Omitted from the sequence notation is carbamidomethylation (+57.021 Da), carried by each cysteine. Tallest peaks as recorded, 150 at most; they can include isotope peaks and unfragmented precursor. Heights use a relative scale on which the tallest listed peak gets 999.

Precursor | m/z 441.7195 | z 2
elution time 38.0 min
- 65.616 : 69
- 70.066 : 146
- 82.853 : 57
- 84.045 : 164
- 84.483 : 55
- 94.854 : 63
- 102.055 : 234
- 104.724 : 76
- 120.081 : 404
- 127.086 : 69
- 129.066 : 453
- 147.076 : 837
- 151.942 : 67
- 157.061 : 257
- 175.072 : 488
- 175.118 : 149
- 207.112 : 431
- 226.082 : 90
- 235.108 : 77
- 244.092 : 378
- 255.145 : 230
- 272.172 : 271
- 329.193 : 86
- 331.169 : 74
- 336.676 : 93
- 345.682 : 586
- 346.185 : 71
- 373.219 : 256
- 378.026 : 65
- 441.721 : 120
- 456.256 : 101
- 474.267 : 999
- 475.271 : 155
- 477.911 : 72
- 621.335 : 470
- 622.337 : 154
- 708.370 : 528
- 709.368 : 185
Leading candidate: SSSFTTPR
How sure: 0.99
Also possible: none close
PTMs: none; Elemental formula: C37H59N11O14; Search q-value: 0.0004
Labelled peaks: y(4) (474.267); a(2) (147.076); y(6)-H2O^2+ (345.682); y(6) (708.370); b(2) (175.072); y(5) (621.335); internal-SF-CO (207.112); immonium F (120.081); b(3)-H2O (244.092); y(2) (272.172); b(2)-H2O (157.061); y(3) (373.219); y(2)-NH3 (255.145); y(6) 13C (709.368); y(4) 13C (475.271); y(5) 13C (622.337); y(1) (175.118); immonium P (70.066); precursor^2+ (441.721); y(4)-H2O (456.256); internal-SF (235.108); y(6)-H2O^2+ 13C (346.185)

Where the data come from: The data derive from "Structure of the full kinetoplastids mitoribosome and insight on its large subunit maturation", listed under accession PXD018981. Species listed for the study: Leishmania tarentolae and Trypanosoma cruzi cruzi. Proteins were proteolysed with trypsin. Run on Q Exactive.